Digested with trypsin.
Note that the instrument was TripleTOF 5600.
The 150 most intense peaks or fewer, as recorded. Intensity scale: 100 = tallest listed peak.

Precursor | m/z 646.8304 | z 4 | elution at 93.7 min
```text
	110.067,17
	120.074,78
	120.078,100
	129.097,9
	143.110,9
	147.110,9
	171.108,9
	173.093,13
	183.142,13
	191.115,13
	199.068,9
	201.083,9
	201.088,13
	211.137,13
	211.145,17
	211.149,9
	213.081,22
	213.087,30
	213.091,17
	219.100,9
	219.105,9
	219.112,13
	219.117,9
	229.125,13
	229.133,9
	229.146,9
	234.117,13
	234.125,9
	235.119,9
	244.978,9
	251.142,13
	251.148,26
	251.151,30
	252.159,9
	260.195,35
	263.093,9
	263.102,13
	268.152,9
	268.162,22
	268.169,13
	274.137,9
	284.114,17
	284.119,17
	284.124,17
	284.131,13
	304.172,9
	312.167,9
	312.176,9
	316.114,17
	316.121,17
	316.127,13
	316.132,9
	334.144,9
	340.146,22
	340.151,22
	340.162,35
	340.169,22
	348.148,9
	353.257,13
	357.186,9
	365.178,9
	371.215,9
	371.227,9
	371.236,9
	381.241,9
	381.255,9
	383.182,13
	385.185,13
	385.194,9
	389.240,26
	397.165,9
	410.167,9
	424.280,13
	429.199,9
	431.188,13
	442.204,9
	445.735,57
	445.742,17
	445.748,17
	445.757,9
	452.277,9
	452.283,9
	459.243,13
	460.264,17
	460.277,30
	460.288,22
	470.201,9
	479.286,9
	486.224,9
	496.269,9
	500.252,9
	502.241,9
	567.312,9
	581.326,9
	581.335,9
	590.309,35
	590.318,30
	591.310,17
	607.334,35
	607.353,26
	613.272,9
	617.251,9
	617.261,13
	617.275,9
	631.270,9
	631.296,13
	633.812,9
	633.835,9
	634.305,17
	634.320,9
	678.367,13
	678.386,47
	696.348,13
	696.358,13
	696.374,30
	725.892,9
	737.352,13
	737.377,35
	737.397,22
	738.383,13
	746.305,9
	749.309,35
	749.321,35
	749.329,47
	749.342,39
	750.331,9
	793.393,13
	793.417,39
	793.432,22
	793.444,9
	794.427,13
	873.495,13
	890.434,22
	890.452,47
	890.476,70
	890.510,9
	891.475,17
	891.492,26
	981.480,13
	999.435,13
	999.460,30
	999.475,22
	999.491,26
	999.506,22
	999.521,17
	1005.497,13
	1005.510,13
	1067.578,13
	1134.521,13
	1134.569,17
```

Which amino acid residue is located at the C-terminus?
Lysine [K].

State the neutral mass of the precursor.
The value is 2583.292 Da, the product of (m/z − 1.00728) and 4.

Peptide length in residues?
24 amino acid residues.

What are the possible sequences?
LHPGGQFFDPLGLAEDPDAFAELK - 99%

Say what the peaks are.
260.195 y2 | 389.240 y3 | 460.277 y4 | 607.353 y5 | 304.172 y5 2+ | 678.386 y6 | 793.417 y7 | 890.452 y8 | 445.735 y8 2+ | 1005.497 y9 | 1134.521 y10 | 251.151 b2 | 590.309 b6 | 737.377 b7 | 999.475 b9 | 633.812 b12 2+ | 725.892 b14 2+ | 371.227 y3-H2O | 590.318 y5-NH3 | 981.480 b9-H2O | 284.124 internal PDA | 316.114 internal AED | 340.162 internal PGGQ | 429.199 internal LAED | 581.335 internal PLGLAE | 631.270 internal PDAFAE | 634.305 internal PGGQFF | 591.310 b6 isotope | 738.383 b7 isotope | 794.427 y7 isotope

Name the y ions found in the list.
y2, y3, y4, y5, y6, y7, y8, y9 and y10.